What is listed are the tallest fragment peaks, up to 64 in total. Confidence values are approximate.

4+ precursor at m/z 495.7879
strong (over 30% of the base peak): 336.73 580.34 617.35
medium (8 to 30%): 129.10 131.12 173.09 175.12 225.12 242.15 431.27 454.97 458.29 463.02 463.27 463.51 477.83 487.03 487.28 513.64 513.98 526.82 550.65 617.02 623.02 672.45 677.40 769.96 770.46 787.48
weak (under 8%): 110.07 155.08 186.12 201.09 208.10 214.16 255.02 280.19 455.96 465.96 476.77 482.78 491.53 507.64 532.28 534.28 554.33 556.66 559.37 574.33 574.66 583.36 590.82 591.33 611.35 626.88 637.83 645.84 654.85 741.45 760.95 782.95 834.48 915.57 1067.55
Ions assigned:
- y1, 175.12
- y3, 431.27
- y4, 559.37
- y4++, 280.19
- y5, 672.45
- y5++, 336.73
- y6, 787.48
- y7, 915.57
- y7++, 458.29
- y8++, 526.82
- y9++, 583.36
- y10++, 626.88
- y11++, 677.40
- y12++, 741.45
- y13++, 769.96
- y13+++, 513.64
- y14++, 834.48
- y14+++, 556.66
- y15+++, 580.34
- y16+++, 623.02
- b2, 242.15
- b12++, 654.85
- y6-NH3, 770.46
- y13-H2O++, 760.95
- b2-NH3, 225.12
- a2, 214.16
- prec-NH3++++, 491.53
- int(AE-CO), 173.09
- int(GK), 186.12
- int(AE), 201.09
- immonium H, 110.07
- y13+++ 13C, 513.98
ID: LQAEGKTSLHKDLKQKR
Assignment confidence: 0.99
Formula: C85H150N28O26 | Monoisotopic mass: 1979.1276 Da | Share of listed intensity explained: 61% | Bond coverage: 15 of 16 | Protein's organism: Homo sapiens | Measured neutral mass: 1979.122 Da | Order not fixed by the main ion series: Q15-K16

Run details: The sample is from Homo sapiens. For digestion, trypsin was used. Peptides were fragmented with HCD.